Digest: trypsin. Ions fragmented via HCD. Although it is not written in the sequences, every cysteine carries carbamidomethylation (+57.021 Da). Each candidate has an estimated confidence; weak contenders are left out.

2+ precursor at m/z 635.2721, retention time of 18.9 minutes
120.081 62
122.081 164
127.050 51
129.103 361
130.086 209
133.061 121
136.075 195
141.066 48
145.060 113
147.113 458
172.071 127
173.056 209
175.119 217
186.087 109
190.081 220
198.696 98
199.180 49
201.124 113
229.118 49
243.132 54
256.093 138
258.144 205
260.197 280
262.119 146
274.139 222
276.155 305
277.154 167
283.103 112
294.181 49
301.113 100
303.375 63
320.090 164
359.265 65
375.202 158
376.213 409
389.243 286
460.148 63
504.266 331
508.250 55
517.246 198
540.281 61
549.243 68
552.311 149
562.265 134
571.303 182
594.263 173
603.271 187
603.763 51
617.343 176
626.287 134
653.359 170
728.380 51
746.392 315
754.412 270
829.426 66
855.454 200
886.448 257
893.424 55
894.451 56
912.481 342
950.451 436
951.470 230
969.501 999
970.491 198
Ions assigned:
| m/z | ion |
|---|---|
| 129.103 | y1-H2O |
| 130.086 | y1-NH3 |
| 145.060 | a2 |
| 147.113 | y1 |
| 173.056 | b2 |
| 256.093 | b3-CH4SO |
| 258.144 | y2-H2O |
| 276.155 | y2 |
| 320.090 | b3 |
| 389.243 | y3 |
| 460.148 | b5-CH4SO |
| 504.266 | y4 |
| 517.246 | y9-CH4SO^2+ |
| 549.243 | y9^2+ |
| 603.271 | precursor-CH4SO^2+ |
| 617.343 | y5 |
| 728.380 | y6-H2O |
| 746.392 | y6 |
| 829.426 | y7-CH4SO |
| 886.448 | y8-CH4SO |
| 893.424 | y7 |
| 950.451 | y8 |
Peptide call: GDM[+15.9949]GM[+15.9949]EIDIEK, 99%
Error: +2.5 ppm | Share of listed intensity explained: 40% | Cleavages seen: 9 of 10 | Precursor neutral mass: 1268.530 Da
Probable co-eluting peptide: DGQGGTTTYLTR, 2+, precursor 635.31. Ions: y1 175.119, b3 301.113, y4 552.311, y5 653.359, y6 754.412, y7 855.454, y8 912.481, y9 969.501